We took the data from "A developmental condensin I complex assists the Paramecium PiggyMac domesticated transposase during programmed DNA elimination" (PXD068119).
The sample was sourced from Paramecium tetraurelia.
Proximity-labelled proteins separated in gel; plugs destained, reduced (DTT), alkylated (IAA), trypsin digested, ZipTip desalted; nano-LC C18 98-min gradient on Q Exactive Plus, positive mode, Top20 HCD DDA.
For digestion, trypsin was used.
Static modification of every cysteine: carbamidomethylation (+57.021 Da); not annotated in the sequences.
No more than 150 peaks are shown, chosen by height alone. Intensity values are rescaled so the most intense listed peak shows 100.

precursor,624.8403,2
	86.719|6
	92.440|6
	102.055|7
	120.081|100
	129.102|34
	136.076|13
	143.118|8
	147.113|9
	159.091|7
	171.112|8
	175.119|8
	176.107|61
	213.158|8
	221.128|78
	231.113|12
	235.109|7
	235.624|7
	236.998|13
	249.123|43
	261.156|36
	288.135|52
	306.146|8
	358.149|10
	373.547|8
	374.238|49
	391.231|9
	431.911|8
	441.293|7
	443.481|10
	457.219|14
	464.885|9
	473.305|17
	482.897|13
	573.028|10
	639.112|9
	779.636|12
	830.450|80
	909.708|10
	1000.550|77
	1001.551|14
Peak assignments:
147.113: y_1 +K
261.156: y_2 +N
374.238: y_3 +L
473.305: y_4 +V
830.450: y_7 +NGW
1000.550: y_9 +GI
249.123: b_2 +FT
306.146: b_3 +G
129.102: y_1-H2O
231.113: b_2-H2O
288.135: b_3-H2O
221.128: a_2
143.118: int GI-CO
171.112: int GI
213.158: int VL
358.149: int NGW
457.219: int NGWV
120.081: imm. F
159.091: imm. W
1001.551: y_9 iso1
ID: FTGINGWVLNK, 0.99
Modifications: none
Calculated mass: 1247.6663 Da
Precursor mass error: -0.2 ppm
Bonds covered: 7 of 10
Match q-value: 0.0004
Order taken from the database: F1-T2, N5-W7